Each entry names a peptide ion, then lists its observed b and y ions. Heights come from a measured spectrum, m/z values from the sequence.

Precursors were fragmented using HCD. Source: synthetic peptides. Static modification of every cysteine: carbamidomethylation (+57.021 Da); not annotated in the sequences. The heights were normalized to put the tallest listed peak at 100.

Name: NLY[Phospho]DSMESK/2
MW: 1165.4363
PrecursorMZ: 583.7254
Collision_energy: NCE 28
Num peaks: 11
147.113 9 y1
228.134 18 b2
234.145 28 y2
363.187 11 y3
471.164 3 b3
494.228 8 y4
581.260 21 y5
586.191 1 b4
696.287 33 y6
939.317 100 y7
1052.401 4 y8

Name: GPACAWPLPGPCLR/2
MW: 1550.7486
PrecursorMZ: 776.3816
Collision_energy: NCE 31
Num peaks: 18
155.081 3 b2
175.119 2 y1
226.119 5 b3
288.203 1 y2
386.149 4 b4
457.186 7 b5
545.286 2 y4
548.292 2 y9++
602.308 2 y5
643.266 12 b6
699.361 30 y6
812.445 4 y7
853.403 3 b8
909.497 100 y8
1095.577 23 y9
1166.614 11 y10
1326.645 3 y11
1397.682 2 y12

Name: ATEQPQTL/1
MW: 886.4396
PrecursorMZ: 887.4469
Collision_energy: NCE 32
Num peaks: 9
132.102 4 y1
173.092 7 b2
233.150 2 y2
302.135 6 b3
361.208 7 y3
430.193 14 b4
458.261 100 y4
527.246 6 b5
586.320 4 y5

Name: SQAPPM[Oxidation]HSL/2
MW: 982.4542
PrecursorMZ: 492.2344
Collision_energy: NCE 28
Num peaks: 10
216.098 100 b2
219.134 1 y2
287.135 40 b3
349.171 22 y6++
356.193 5 y3
384.689 7 y7++
503.228 2 y4
600.281 20 y5
697.334 95 y6
768.371 50 y7

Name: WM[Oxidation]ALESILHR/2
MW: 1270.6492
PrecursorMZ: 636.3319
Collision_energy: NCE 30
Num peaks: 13
175.119 24 y1
312.178 12 y2
334.122 33 b2
405.159 21 b3
425.262 12 y3
518.243 3 b4
538.346 6 y4
543.292 12 y9++
625.378 29 y5
754.421 42 y6
867.505 33 y7
938.542 100 y8
1085.577 13 y9